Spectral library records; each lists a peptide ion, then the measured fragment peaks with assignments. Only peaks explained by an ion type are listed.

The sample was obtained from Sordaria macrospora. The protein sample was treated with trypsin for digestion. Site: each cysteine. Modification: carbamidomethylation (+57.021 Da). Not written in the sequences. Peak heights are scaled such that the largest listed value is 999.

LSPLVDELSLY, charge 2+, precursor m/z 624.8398
182.081: 999 y1
201.123: 541 b2
136.076: 470 Y immonium
425.240: 466 int PLVD
173.128: 409 a2
554.283: 302 int PLVDE
736.388: 301 b7-H2O
295.165: 279 y2
211.144: 260 int PL
310.212: 247 int PLV
754.401: 222 b7
245.076: 149 int DE
397.244: 140 int SPLV
183.150: 132 int PL-CO
298.175: 131 b3
510.332: 125 b5
358.161: 118 int DEL
280.166: 116 b3-H2O
411.257: 103 b4
445.191: 101 int DELS
667.364: 101 int PLVDEL
936.502: 75 b9-H2O
492.316: 66 b5-H2O
243.132: 60 int EL
183.113: 36 b2-H2O
607.342: 34 b6-H2O
482.336: 33 a5
383.264: 33 a4
382.197: 31 y3
849.462: 28 b8-H2O
867.473: 25 b8
102.055: 24 E immonium
393.252: 23 b4-H2O
457.228: 23 int LVDE
344.147: 23 int VDE
Confidence in the match: 0.99

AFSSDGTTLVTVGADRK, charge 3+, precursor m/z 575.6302
191.118: 999 a2
746.414: 813 y7
546.299: 551 y5
845.483: 502 y8
645.373: 303 y6
219.112: 293 b2
1059.616: 230 y10
958.569: 219 y9
303.213: 155 y2
129.102: 128 y1-H2O
147.113: 128 y1
173.128: 67 int VT-CO
130.086: 54 y1-NH3
489.279: 52 y4
753.891: 51 y15²⁺
129.066: 45 int GA
201.124: 42 int VT
235.108: 42 int FS
306.145: 41 b3
207.113: 36 int FS-CO
1142.650: 34 y11-H2O
Confidence in the match: 0.99

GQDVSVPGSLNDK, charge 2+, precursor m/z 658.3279
730.372: 999 y7
301.114: 416 b3
186.087: 248 b2
242.113: 153 int PGS
284.087: 141 b3-NH3
169.061: 137 b2-NH3
916.479: 121 y9
372.186: 92 int GSLN
633.317: 78 y6
376.182: 78 y3
129.102: 52 y1-H2O
224.103: 44 int PGS-H2O
147.112: 40 y1
712.361: 32 y7-H2O
487.212: 31 b5
Confidence in the match: 0.99

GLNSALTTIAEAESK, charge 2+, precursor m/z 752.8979
949.482: 999 y9
1062.563: 832 y10
848.433: 417 y8
634.304: 381 y6
143.118: 255 a2
1133.609: 255 y11
434.226: 229 y4
747.390: 219 y7
1220.638: 196 y12
234.144: 189 y2
171.113: 180 b2
563.267: 148 y5
425.213: 126 b5-H2O
285.156: 113 b3
443.225: 109 b5
426.198: 89 b5-NH3
345.176: 87 y3-H2O
1044.559: 81 y10-H2O
363.189: 66 y3
556.309: 61 b6
129.103: 58 y1-H2O
931.474: 57 y9-H2O
539.283: 55 b6-NH3
354.177: 54 b4-H2O
372.187: 48 b4
228.135: 39 int LN
147.112: 36 y1
201.087: 35 int AE
386.204: 34 int LNSA
272.124: 33 int AEA
538.294: 29 b6-H2O
Confidence in the match: 0.99

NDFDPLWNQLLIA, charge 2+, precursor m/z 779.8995
1130.490: 999 b9
888.390: 881 b7
203.139: 851 y2
230.077: 798 b2
702.309: 637 b6
639.327: 559 int PLWNQ
492.172: 529 b4
1243.577: 523 b10
356.193: 487 int NQL
752.410: 486 int PLWNQL
243.109: 464 int NQ
377.145: 435 b3
199.181: 402 int LL-CO
227.175: 327 int LL
1113.466: 323 b9-NH3
469.279: 300 int NQLL
511.265: 282 int PLWN
120.078: 282 F immonium
159.091: 237 W immonium
202.082: 230 a2
1002.433: 228 b8
429.189: 215 int WNQ
301.130: 207 int WN
211.144: 165 int PL
397.223: 157 int PLW
871.362: 151 b7-NH3
542.272: 133 int LWNQ
475.146: 127 b4-NH3
1339.624: 119 b11-NH3
589.224: 114 b5
183.150: 102 int PL-CO
474.160: 100 b4-H2O
512.251: 98 int DPLW
360.119: 94 b3-NH3
326.171: 93 int DPL
378.129: 81 int DFD
1356.657: 75 b11
242.149: 71 int QL
1225.573: 61 b10-H2O
Confidence in the match: 0.99